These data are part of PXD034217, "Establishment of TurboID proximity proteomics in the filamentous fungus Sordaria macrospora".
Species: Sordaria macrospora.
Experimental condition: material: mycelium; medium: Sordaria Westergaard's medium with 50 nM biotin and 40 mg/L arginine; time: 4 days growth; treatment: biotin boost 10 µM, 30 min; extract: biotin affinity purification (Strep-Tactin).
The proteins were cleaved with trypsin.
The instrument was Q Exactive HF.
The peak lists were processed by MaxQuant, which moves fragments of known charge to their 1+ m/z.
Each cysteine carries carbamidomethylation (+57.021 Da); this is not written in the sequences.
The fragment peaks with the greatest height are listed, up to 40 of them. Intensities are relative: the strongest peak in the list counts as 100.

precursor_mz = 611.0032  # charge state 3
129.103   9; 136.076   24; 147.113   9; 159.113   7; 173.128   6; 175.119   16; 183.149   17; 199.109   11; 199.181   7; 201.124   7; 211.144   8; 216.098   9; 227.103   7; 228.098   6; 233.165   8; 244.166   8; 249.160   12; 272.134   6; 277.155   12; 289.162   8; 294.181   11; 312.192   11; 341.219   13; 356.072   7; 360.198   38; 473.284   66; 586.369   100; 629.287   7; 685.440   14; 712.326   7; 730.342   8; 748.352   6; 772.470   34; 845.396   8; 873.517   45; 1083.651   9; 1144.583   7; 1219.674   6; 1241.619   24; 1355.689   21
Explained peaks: 586.369 y_5; 473.284 y_4; 873.517 y_8; 360.198 y_3; 772.470 y_7; 183.149 int PI-CO; 175.119 y_1; 685.440 y_6; 312.192 int TPI; 199.109 int TP; 294.181 int TPI-H2O; 216.098 int TN; 1083.651 y_10; 289.162 y_2; 211.144 int PI; 730.342 b_8-H2O; 845.396 b_9; 201.124 int VT; 629.287 b_7-H2O; 748.352 b_8; 272.134 y_2-NH3; 228.098 b_3-H2O; 173.128 int VT-CO
Sequence: GSTNTSVTPITSVLIANR
Match confidence: 99%
Other possibilities: nothing close
Modifications: none; Calculated monoisotopic mass: 1829.9847 Da; Bonds covered: 10 of 17; Protein: Uncharacterized protein (SMACR_01282, A0A8S8ZXI4); Position in protein: 44-61; Organism: Sordaria macrospora; Measured neutral mass: 1829.988 Da; Peptide ends: one end was not made by the enzyme; Residues whose order the peaks leave open: G1-T8